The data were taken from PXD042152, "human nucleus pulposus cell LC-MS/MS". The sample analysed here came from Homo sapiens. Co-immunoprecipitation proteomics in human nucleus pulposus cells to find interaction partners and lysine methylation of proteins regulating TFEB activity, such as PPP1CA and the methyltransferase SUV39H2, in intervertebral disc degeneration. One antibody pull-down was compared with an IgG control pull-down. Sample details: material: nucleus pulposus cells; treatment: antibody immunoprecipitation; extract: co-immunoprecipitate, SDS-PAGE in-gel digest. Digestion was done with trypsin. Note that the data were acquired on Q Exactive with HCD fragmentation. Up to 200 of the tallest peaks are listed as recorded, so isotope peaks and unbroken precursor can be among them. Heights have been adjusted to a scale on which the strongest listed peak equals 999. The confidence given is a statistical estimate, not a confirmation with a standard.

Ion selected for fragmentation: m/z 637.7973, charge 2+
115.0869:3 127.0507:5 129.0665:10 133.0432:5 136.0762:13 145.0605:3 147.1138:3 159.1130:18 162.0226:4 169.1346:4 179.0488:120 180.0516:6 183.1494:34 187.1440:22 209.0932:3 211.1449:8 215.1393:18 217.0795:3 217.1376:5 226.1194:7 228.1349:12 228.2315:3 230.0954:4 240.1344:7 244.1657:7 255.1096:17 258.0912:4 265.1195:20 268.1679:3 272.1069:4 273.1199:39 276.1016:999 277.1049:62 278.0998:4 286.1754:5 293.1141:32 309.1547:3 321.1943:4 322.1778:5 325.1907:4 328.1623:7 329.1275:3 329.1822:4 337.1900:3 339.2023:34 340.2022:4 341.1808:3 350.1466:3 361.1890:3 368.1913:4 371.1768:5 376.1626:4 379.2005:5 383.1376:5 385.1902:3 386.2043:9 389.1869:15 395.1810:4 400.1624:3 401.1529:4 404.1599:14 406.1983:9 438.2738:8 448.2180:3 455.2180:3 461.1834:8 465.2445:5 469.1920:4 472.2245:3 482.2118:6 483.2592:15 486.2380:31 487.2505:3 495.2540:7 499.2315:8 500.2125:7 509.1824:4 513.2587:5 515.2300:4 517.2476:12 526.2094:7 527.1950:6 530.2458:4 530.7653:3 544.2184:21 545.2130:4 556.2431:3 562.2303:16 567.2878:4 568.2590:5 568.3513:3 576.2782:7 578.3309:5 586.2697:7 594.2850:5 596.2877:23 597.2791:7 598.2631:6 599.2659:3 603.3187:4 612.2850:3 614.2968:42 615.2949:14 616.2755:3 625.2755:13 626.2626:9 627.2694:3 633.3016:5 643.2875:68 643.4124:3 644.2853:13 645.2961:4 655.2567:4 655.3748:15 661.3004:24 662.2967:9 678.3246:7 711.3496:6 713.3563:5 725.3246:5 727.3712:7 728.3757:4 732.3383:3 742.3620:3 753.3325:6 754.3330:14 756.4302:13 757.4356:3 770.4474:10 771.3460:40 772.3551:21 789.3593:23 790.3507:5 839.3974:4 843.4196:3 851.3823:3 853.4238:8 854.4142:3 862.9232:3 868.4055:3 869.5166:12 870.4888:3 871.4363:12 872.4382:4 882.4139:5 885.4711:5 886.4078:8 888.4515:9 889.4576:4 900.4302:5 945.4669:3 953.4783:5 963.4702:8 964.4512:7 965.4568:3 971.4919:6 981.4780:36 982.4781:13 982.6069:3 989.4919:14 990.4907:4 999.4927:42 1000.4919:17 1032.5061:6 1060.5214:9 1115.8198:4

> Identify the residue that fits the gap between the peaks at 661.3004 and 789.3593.
The two peaks differ by 128.0589; this matches glutamine (Q), residue mass 128.0586.

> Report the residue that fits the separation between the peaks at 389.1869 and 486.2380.
For a gap of 97.0511, the match is proline (P), with residue mass 97.0528.

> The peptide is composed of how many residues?
Peptide length = 12 residues.

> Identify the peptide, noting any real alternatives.
GSQMGTVQPIPC(+57.02) - 0.99

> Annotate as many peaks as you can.
- 179.0488: y1
- 276.1016: y2
- 389.1869: y3
- 486.2380: y4
- 614.2968: y5
- 871.4363: y8
- 145.0605: b2
- 273.1199: b3
- 404.1599: b4
- 461.1834: b5
- 562.2303: b6
- 661.3004: b7
- 789.3593: b8
- 886.4078: b9
- 999.4927: b10
- 258.0912: y2-H2O
- 371.1768: y3-H2O
- 853.4238: y8-H2O
- 854.4142: y8-NH3
- 127.0507: b2-H2O
- 255.1096: b3-H2O
- 544.2184: b6-H2O
- 643.2875: b7-H2O
- 771.3460: b8-H2O
- 868.4055: b9-H2O
- 981.4780: b10-H2O
- 376.1626: a4
- 633.3016: a7
- 183.1494: int PI-CO
- 211.1449: int PI
- 226.1194: int QP
- 228.1349: int VQ
- 329.1822: int TVQ
- 339.2023: int QPI
- 386.2043: int GTVQ
- 438.2738: int VQPI
- 133.0432: C(cam) immonium
- 180.0516: y1+i
- 277.1049: y2+i
- 340.2022: int QPI+i
- 615.2949: y5+i
- 644.2853: b7-H2O+i
- 772.3551: b8-H2O+i
- 872.4382: y8+i
- 982.4781: b10-H2O+i
- 1000.4919: b10+i

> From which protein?
Constitutive coactivator of PPAR-gamma-like protein 1 (FAM120A, Q9NZB2), residues 520 to 531.

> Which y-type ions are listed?
y1, y2, y3, y4, y5 and y8.